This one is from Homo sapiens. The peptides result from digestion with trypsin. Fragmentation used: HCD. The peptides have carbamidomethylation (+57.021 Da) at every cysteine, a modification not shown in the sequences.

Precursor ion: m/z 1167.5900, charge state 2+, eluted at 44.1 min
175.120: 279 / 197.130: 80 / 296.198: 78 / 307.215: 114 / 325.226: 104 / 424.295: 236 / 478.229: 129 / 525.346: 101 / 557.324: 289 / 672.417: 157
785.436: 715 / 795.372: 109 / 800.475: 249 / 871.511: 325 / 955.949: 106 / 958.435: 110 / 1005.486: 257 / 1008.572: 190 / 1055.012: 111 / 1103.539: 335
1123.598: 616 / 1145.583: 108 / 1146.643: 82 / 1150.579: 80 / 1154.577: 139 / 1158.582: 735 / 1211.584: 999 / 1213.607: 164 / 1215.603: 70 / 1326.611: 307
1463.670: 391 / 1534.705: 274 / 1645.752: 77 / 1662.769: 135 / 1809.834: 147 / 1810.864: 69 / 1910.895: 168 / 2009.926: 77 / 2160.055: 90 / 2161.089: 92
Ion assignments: 175.120 = y1, 197.130 = internal-PV, 296.198 = internal-PVV, 307.215 = b3-H2O, 325.226 = b3, 424.295 = b4, 478.229 = y4, 525.346 = b5, 672.417 = b6, 795.372 = y7, 800.475 = b7, 871.511 = b8, 955.949 = y17²⁺, 958.435 = y8, 1005.486 = y18²⁺, 1008.572 = b9, 1055.012 = y19²⁺, 1103.539 = y20²⁺, 1123.598 = b10, 1158.582 = precursor-H2O²⁺, 1211.584 = y11, 1326.611 = y12, 1463.670 = y13, 1534.705 = y14, 1645.752 = y15-NH3, 1662.769 = y15, 1809.834 = y16, 1910.895 = y17, 2160.055 = b20
Possible identities: {"KPVVTFQAHDGPVYSMVSTDR": "99%"}
Modified residues: none
Molecular formula: C103H160N28O32S
Precursor mass error: +7.7 ppm
Cleavages seen: 14 of 20
Source protein: THO complex subunit 6 (THOC6, Q86W42)
Position in protein: 67-87
Taxon: Homo sapiens